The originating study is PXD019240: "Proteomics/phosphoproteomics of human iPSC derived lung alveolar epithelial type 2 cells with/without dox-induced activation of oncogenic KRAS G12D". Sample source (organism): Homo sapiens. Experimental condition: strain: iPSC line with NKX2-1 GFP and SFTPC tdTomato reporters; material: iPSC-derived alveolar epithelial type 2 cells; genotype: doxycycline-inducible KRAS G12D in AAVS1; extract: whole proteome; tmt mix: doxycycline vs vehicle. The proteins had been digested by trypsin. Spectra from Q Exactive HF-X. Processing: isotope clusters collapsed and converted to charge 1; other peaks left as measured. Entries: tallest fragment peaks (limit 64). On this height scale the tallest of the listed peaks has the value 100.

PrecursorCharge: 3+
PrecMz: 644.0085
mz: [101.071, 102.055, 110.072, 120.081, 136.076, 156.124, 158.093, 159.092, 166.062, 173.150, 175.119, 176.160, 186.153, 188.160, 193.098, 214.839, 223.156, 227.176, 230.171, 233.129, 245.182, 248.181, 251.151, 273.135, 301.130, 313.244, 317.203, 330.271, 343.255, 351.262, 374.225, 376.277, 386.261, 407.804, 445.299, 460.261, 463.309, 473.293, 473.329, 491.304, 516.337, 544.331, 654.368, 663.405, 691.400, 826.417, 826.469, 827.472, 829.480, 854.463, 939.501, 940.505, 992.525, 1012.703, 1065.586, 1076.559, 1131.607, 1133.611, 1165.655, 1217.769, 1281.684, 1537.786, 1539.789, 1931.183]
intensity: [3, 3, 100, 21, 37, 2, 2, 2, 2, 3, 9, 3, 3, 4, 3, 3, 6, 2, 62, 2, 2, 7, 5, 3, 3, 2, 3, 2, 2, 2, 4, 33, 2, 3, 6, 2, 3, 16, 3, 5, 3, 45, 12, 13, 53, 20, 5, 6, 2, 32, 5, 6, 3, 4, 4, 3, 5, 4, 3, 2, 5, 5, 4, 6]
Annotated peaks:
110.072: H immonium
120.081: F immonium
136.076: Y immonium
223.156: int. HL-CO
230.171: whole tag
251.151: int. HL
273.135: int. YH-CO
301.130: int. YH
317.203: b_1
374.225: b_2
376.277: y_1
445.299: a_3
473.293: b_3
491.304: y_2
516.337: a_4
544.331: b_4
654.368: y_3
663.405: a_5
691.400: b_5
826.417: y_5
826.469: a_6
854.463: b_6
939.501: y_6
1076.559: y_7
Top hit: (+229.16)-SGVAFYHLGDYDK(+229.16)
Reliability: confident
Intensity explained: 79%; Protein: Tetratricopeptide repeat protein 9A (TTC9, Q92623); Location: 170-182; Observed mass: 1929.004 Da; Stretches of unproven order: G9-D10